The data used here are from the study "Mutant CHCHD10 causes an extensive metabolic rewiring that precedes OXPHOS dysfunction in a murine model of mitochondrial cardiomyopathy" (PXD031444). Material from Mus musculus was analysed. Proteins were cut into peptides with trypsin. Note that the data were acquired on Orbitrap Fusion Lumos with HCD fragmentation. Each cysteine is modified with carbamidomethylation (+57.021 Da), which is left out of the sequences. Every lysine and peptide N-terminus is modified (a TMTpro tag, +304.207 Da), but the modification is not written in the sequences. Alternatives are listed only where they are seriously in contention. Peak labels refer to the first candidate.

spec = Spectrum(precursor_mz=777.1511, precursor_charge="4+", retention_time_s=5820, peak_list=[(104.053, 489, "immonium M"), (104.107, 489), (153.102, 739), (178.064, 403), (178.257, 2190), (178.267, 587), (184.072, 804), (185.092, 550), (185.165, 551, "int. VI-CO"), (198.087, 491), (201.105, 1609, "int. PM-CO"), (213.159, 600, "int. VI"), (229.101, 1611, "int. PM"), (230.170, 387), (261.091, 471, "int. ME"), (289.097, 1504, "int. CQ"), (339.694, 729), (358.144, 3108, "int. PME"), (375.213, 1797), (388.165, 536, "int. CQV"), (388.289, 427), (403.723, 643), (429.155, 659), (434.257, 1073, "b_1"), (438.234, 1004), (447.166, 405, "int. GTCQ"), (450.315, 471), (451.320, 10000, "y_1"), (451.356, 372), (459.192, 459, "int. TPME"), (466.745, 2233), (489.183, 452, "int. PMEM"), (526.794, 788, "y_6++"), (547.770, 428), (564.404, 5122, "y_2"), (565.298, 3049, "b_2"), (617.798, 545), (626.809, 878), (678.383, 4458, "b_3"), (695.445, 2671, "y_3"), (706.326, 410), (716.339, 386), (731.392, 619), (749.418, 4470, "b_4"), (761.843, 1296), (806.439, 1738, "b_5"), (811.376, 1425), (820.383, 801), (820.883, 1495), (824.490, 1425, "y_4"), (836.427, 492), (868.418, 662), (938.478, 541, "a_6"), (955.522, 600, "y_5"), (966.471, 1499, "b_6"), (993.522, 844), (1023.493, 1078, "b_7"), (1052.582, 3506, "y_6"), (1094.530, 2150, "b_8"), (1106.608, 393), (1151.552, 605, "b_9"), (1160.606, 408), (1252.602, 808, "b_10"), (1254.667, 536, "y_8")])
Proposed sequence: EMLAGCGAGTCQVIVTTPMEMLK (very high)
Modified residues: only the fixed ones | Molecular formula: C119[13C]14H227N29[15N]4O40S5 | Theoretical neutral mass: 3104.5698 Da | Bond coverage: 17 of 22 | Protein: Mitochondrial glutamate carrier 1 (Slc25a22, Q9D6M3) | Protein positions: 106-128 | Neutral mass: 3104.575 Da